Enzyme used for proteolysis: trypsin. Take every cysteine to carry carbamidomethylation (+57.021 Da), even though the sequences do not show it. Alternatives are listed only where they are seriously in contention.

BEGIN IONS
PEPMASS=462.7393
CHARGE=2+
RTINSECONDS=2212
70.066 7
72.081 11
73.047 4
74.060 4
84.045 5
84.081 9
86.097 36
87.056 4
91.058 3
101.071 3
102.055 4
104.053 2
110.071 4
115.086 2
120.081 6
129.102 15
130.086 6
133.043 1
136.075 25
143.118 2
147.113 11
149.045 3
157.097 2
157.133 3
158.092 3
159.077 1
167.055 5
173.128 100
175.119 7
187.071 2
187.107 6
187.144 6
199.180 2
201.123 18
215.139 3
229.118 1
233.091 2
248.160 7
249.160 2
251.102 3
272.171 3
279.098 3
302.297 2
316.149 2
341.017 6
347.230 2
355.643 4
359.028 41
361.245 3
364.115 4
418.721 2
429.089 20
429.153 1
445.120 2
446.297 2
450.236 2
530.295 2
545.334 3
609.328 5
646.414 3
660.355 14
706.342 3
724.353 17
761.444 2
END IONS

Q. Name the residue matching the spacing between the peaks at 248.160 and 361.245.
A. Spacing 113.085 -> leucine or isoleucine (L/I), residue mass 113.084.

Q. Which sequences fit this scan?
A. SLDTM(ox)LTK
Probability correct: 0.98

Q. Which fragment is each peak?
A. 147.113 y1 | 248.160 y2 | 361.245 y3 | 609.328 y5 | 724.353 y6 | 201.123 b2 | 316.149 b3 | 129.102 y1-H2O | 130.086 y1-NH3 | 660.355 y6-CH4SO | 706.342 y6-H2O | 173.128 a2 | 187.144 internal-LT-CO | 215.139 internal-LT | 229.118 internal-LD | 364.115 internal-DTM(ox) | 74.060 immonium T | 84.081 immonium K-NH3 | 86.097 immonium L/I | 104.053 immonium M

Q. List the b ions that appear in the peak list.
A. b2 and b3.

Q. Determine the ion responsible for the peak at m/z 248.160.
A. The m/z 248.160 peak is y2, meaning the last 2 residues (TK), charge 1+.

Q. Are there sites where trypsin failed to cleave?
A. None.

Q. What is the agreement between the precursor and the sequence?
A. By calculation the m/z is 462.7390, which means an error of +0.7 ppm.